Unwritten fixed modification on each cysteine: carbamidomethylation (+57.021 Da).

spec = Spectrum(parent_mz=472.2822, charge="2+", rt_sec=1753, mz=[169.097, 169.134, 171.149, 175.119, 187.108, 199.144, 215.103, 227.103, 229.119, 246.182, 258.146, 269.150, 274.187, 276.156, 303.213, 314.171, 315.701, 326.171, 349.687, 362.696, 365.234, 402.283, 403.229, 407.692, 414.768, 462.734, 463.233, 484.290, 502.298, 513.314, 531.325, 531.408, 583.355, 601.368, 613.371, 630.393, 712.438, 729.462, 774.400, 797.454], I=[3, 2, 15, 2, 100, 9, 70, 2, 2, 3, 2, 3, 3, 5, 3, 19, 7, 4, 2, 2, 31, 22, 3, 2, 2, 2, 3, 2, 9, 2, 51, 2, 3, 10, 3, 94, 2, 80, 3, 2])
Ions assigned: y2 (303.213), y3 (402.283), y4 (531.325), y5 (630.393), y5²⁺ (315.701), y6 (729.462), y6²⁺ (365.234), y7²⁺ (414.768), b2 (215.103), b3 (314.171), b7 (797.454), y4-H2O (513.314), y5-NH3 (613.371), y6-NH3 (712.438), a2 (187.108), int(VV-CO) (171.149), int(VV) (199.144), int(VE) (229.119), int(VEVR) (484.290)
Possible sequences: {"DVVVEVRK": "99%"}
Modifications: none
Molecular formula: C41H74N12O13
Calculated monoisotopic mass: 942.5498 Da
Error: +0.0 ppm
Species: Aquifex aeolicus
Observed mass: 942.550 Da

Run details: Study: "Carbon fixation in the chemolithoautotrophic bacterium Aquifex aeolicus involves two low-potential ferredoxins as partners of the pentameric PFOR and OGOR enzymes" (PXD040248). The biological source of the sample is Aquifex aeolicus. The sample: strain: VF5; material: cells; medium: SME mineral medium with H2/CO2 and thiosulfate; time: late exponential phase; extract: soluble fraction. Proteolysis was carried out with trypsin. Recorded with HCD fragmentation (instrument: Q Exactive).